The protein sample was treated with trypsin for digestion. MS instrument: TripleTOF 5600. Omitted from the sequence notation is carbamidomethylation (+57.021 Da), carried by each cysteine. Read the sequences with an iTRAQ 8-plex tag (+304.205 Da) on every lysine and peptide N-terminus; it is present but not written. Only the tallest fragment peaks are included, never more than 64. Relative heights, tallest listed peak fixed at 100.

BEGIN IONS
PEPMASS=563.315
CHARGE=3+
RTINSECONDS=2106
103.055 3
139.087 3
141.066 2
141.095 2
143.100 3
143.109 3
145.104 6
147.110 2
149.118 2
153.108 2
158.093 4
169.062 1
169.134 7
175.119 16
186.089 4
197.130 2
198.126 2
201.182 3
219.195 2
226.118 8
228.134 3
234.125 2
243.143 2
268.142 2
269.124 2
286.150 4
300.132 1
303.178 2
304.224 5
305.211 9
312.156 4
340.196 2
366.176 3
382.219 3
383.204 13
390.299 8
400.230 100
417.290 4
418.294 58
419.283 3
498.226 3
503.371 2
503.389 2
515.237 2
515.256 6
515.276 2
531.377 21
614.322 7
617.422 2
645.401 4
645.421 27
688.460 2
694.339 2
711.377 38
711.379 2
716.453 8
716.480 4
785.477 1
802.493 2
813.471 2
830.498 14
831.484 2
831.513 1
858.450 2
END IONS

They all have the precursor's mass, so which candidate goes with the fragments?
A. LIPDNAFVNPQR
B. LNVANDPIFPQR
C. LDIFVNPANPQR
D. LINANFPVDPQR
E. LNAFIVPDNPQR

LINANFPVDPQR, listed as D.

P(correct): 0.99
Matched peaks:
* 400.230 = y3
* 418.294 = b1
* 645.421 = b3
* 531.377 = b2
* 175.119 = y1
* 830.498 = b5
* 383.204 = y3-NH3
* 305.211 = tag ion
* 716.453 = b4
* 390.299 = a1
* 226.118 = int(PQ)
* 614.322 = y5
* 169.134 = int(PV-CO)
* 515.256 = y4
* 286.150 = y2-NH3
* 158.093 = y1-NH3
* 312.156 = int(PVD)
* 382.219 = y3-H2O
* 228.134 = int(IN)
* 498.226 = y4-NH3
* 858.450 = y7
* 617.422 = a3
* 503.389 = a2
* 688.460 = a4
* 694.339 = y6-NH3
* 813.471 = b5-NH3
* 711.379 = y6
* 197.130 = int(PV)
* 303.178 = y2